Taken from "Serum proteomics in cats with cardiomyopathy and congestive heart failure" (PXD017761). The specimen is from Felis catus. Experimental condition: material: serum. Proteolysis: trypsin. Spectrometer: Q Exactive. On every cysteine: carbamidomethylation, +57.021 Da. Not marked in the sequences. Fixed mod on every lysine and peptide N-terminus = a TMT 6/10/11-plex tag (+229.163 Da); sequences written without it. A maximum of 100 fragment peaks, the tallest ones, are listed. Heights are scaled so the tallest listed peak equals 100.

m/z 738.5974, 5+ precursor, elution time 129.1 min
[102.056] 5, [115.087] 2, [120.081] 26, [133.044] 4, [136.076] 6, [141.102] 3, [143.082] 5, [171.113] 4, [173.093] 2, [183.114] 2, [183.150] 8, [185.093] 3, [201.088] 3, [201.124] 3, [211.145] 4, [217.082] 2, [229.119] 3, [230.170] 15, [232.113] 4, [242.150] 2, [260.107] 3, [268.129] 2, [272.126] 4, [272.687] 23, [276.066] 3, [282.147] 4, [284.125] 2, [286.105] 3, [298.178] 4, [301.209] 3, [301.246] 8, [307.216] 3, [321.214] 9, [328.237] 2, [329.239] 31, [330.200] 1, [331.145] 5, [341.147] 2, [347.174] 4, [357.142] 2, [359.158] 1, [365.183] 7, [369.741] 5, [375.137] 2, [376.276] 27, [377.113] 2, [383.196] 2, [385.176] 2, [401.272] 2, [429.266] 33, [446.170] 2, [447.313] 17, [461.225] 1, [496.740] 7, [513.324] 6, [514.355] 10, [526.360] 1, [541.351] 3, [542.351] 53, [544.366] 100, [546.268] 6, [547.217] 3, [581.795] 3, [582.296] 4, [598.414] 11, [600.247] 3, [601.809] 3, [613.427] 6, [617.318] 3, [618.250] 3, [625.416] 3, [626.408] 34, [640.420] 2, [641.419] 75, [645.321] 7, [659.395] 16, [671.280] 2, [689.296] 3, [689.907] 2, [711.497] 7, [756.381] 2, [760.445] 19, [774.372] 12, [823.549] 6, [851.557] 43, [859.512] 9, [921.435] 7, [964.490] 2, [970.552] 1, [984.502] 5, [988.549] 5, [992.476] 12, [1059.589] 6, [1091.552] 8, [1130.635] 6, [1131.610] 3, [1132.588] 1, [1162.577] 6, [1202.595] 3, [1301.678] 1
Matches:
1) AQLVPLPPSTYVEFAVAATDCVAAEVTDPAK, probability 90%
Formula: C161[13C]8H268N36[15N]2O51S
Monoisotopic mass: 3687.9475 Da
Mass error: +0.8 ppm
Cleavages seen: 14 of 30
Protein's organism: Felis catus
Labelled peaks:
102.056	imm E
115.087	int(AA-CO)
120.081	imm F
133.044	imm C(cam)
136.076	imm Y
143.082	int(AA)
171.113	int(AV)
173.093	int(AT)
183.114	int(VT-H2O)
183.150	int(PL-CO)
185.093	int(PS)
201.088	int(AE)
201.124	int(VT)
211.145	int(PL)
217.082	int(TD)
229.119	int(VE)
230.170	tag ion
232.113	int(CV-CO)
242.150	int(QL)
260.107	int(CV)
272.126	int(AAE)
272.687	y3++
276.066	int(DC)
282.147	int(PPS)
284.125	int(DPA)
301.209	b1
330.200	y4++
331.145	int(CVA)
359.158	int(AATD)
376.276	y1
377.113	int(TDC)
383.196	int(PPST)
401.272	a2
429.266	b2
446.170	int(DCVA)
447.313	y2
514.355	a3
526.360	y3-H2O
542.351	b3
544.366	y3
613.427	a4
641.419	b4
645.321	int(PPSTYV)
659.395	y4
760.445	y5
851.557	b6
859.512	y6
988.549	y7
1059.589	y8
1130.635	y9